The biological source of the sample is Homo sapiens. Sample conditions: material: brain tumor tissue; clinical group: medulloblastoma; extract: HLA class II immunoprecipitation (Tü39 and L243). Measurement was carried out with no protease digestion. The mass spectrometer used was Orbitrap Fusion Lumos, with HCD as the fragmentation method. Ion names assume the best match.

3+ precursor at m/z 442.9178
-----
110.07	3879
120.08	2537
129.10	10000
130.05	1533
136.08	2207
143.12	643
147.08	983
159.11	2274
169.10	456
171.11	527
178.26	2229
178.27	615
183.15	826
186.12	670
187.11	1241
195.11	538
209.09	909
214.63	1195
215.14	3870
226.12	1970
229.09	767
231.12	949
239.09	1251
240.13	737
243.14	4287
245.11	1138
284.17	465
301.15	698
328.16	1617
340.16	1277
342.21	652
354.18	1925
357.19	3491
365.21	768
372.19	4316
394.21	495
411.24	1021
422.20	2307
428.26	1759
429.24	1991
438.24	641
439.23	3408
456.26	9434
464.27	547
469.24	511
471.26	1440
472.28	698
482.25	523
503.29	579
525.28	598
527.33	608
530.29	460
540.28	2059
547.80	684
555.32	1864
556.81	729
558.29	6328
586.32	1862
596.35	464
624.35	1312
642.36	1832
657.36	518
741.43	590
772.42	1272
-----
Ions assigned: 215.14: y2, 226.12: b2-NH3, 243.14: b2, 301.15: internal SVN, 328.16: internal NNV, 340.16: b3-NH3, 342.21: internal VNK, 354.18: internal NKE-H2O, 357.19: b3, 372.19: internal NKE, 428.26: a4, 429.24: internal SVNK, 438.24: b4-H2O, 439.23: b4-NH3, 456.26: b4, 469.24: internal NKEP, 471.26: internal VNKE, 472.28: y4, 527.33: a5, 547.80: b10-H2O^2, 555.32: b5, 556.81: b10^2, 586.32: y5, 624.35: b6-H2O, 642.36: b6, 741.43: b7, 772.42: y7
First choice: KNNVVSVNKEPV (very strong, 99%)
Mods: none; Chemical formula: C57H99N17O19; Theoretical neutral mass: 1325.7303 Da; Precursor mass error: +0.9 ppm; Share of listed intensity explained: 50%; Bond coverage: 8 of 11; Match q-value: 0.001; Protein match: Transforming growth factor-beta-induced protein ig-h3 (TGFBI, Q15582); Location: 602-613; Measured neutral mass: 1325.732 Da